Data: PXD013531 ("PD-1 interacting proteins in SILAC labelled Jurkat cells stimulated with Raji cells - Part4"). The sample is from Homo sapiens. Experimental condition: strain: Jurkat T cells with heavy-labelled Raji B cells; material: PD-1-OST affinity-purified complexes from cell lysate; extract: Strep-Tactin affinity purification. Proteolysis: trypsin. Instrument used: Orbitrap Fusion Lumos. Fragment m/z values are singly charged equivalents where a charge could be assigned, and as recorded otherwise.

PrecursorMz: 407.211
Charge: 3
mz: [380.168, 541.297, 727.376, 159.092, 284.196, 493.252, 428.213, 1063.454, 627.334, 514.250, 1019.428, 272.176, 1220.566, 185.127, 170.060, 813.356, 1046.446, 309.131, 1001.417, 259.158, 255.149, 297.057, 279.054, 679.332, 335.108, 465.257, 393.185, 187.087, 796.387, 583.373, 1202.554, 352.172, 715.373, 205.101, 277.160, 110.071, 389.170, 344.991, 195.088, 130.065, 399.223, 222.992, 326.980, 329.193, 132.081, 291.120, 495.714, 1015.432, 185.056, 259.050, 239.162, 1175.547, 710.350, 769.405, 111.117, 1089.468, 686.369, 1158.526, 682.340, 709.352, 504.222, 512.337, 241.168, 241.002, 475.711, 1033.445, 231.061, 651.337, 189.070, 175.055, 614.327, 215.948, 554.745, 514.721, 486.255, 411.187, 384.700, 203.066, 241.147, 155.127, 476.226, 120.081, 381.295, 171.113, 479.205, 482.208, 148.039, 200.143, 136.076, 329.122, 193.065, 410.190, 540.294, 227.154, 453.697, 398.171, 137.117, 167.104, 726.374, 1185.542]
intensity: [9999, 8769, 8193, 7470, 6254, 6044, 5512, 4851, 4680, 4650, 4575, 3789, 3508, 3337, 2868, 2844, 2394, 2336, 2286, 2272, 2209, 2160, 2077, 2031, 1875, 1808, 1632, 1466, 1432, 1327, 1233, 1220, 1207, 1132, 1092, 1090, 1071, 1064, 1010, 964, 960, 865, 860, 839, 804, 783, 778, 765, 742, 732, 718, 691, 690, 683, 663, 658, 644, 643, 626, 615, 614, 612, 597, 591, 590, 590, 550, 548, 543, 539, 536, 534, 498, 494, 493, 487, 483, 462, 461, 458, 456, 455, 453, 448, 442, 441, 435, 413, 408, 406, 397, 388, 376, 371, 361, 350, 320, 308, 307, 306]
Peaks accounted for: imm. H (110.071); imm. W (159.092); y(1) (185.127); b(2) (195.088); b(3)-H2O (291.120); b(3) (309.131); a(4) (352.172); b(4) (380.168); y(3)-NH3 (411.187); y(3) (428.213); a(5) (465.257); b(5)-NH3 (476.226); b(5) (493.252); y(4) (541.297); a(6) (651.337); b(6) (679.332); y(5)-NH3 (710.350); y(5) (727.376)
Possible sequences:
1) HGNALWLNER[+10.0083] 0.99
Mods: a heavy SILAC label on R10
Formula: C47[13C]6H80N14[15N]4O15
Calculated mass: 1218.6133 Da
Matched intensity: 39%
Bond coverage: 7 of 9
Organism: Homo sapiens
Measured neutral mass: 1218.611 Da